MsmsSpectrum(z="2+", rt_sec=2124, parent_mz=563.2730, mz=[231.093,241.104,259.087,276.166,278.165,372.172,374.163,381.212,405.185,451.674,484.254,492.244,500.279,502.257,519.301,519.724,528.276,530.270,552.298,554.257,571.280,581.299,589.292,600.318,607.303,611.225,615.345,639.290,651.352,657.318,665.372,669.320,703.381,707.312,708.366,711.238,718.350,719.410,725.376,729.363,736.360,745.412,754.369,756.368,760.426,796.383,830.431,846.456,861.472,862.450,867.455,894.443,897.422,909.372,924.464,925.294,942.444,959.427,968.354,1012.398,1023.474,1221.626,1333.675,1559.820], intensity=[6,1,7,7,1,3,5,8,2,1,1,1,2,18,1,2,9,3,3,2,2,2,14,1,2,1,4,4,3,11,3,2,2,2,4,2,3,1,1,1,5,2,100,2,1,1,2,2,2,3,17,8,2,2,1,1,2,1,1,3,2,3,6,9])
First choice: EELPEFKSF
How sure: near certain, 99%
Runners-up: nothing close
PTMs: none; Elemental formula: C53H76N10O17; Share of listed intensity explained: 65%; Bonds covered: 5 of 8; Taxon: Homo sapiens; Precursor neutral mass: 1124.531 Da; Order not fixed by the main ion series: K7-F9
Assignments:
- 381.21: y3 +KSF
- 528.28: y4 +F
- 657.32: y5 +E
- 754.37: y6 +P
- 867.46: y7 +L
- 259.09: b2 +EE
- 372.17: b3 +L
- 736.36: y6-H2O
- 942.44: b8-H2O
- 231.09: a2
- 276.17: int(FK)
- 374.16: int(PEF)
- 492.24: int(EFKS)
- 502.26: int(PEFK)
- 589.29: int(PEFKS)

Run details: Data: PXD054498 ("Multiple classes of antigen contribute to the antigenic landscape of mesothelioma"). The sample analysed here came from Homo sapiens. Sample conditions: material: pleural effusion cells; clinical group: epithelioid malignant pleural mesothelioma; extract: HLA class I peptides (W6/32 immunoprecipitation). The spectra come from peptides that were not subjected to protease digestion. Mass spectrometer: Bruker Daltonics timsTOF series.